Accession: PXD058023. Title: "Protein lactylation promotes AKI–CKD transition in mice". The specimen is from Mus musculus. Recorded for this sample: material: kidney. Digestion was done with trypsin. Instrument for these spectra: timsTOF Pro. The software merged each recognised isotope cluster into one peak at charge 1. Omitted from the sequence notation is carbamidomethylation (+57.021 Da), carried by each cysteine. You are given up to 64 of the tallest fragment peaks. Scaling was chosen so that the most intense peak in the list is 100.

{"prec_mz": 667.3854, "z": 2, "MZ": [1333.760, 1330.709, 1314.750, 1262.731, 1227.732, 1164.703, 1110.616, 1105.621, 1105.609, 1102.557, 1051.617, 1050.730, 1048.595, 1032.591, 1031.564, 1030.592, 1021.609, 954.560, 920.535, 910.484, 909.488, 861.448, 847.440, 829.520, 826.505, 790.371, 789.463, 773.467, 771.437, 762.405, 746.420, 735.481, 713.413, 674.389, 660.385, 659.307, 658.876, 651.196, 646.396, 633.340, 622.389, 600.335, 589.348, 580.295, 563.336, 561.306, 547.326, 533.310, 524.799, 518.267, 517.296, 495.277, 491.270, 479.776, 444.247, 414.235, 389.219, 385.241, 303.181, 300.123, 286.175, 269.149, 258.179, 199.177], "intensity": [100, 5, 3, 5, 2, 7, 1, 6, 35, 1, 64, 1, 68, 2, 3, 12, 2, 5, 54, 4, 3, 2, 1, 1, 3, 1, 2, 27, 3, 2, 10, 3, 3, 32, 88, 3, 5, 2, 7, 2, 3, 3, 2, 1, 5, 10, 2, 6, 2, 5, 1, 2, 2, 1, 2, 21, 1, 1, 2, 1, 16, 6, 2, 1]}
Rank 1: AK(+86.04)QFLPFLQR - 0.90
PTMs: hydroxyisobutyrylation on K2
Formula: C64H100N16O15
Precursor mass error: +0.6 ppm
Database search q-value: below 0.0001
From protein: Staphylococcal nuclease domain-containing protein 1 (Snd1, Q78PY7)
Organism: Mus musculus
Precursor neutral mass: 1332.756 Da
Residues whose order the peaks leave open: F7-L8, Q9-R10
Explained peaks:
| m/z | ion |
|---|---|
| 303.18 | y2 |
| 563.34 | y4 |
| 660.39 | y5 |
| 773.47 | y6 |
| 920.54 | y7 |
| 1048.60 | y8 |
| 524.80 | y8^2 |
| 1262.73 | y9 |
| 286.18 | b2 |
| 414.24 | b3 |
| 561.31 | b4 |
| 674.39 | b5 |
| 771.44 | b6 |
| 1031.56 | y8-17 |
| 269.15 | b2-17 |
| 258.18 | a2 |
| 533.31 | a4 |
| 646.40 | a5 |
| 658.88 | precursor-17^2 |
| 1333.76 | precursor |
| 389.22 | QFL internal |